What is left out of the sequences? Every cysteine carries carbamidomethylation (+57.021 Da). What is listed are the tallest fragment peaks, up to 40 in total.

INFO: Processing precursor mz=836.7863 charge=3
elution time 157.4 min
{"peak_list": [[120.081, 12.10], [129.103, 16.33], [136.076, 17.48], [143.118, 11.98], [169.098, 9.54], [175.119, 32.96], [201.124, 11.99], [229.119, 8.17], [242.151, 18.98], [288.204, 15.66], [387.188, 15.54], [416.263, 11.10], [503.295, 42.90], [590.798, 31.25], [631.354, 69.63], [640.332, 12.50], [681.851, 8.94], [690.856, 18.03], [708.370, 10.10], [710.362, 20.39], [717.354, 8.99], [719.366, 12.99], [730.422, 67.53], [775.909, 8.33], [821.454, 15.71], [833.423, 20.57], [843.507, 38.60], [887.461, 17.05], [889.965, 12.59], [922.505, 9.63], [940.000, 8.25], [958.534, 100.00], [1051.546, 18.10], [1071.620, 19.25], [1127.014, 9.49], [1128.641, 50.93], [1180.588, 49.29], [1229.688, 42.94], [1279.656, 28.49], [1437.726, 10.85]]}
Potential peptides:
* LQVEHTITEEVTGIDLVQSQIR (firm, 99%)
Share of listed intensity explained: 88%; Cleavages seen: 17 of 21; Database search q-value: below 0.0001; Measured neutral mass: 2507.337 Da; Order not fixed by the main ion series: L1-Q2, V3-T6
Peak assignments: 175.119: y1; 201.124: internal-VT; 229.119: internal-VE; 242.151: b2; 288.204: y2; 387.188: internal-EVTG; 416.263: y3; 503.295: y4; 590.798: b10^2+; 631.354: y5; 640.332: b11^2+; 681.851: b12-H2O^2+; 690.856: b12^2+; 708.370: b6; 710.362: b13-H2O^2+; 719.366: b13^2+; 730.422: y6; 775.909: b14^2+; 821.454: b7; 833.423: b15^2+; 843.507: y7; 889.965: b16^2+; 922.505: b8; 958.534: y8; 1051.546: b9; 1071.620: y9; 1128.641: y10; 1180.588: b10; 1229.688: y11; 1279.656: b11; 1437.726: b13

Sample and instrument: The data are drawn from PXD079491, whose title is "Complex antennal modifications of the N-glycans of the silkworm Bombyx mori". The sample derives from Bombyx mori. Silkworm proteins, HILIC-enriched and trypsin-digested in solution (or gel bands in-gel digested), run on an Ultimate 3000 nano-HPLC with PepMap precolumn and a Q Exactive HF by LC-MS/MS. Sample details: extract: HILIC glycopeptide enrichment, trypsin in-solution digest. Protein cleavage by trypsin. MS/MS on Q Exactive HF, fragmentation by HCD.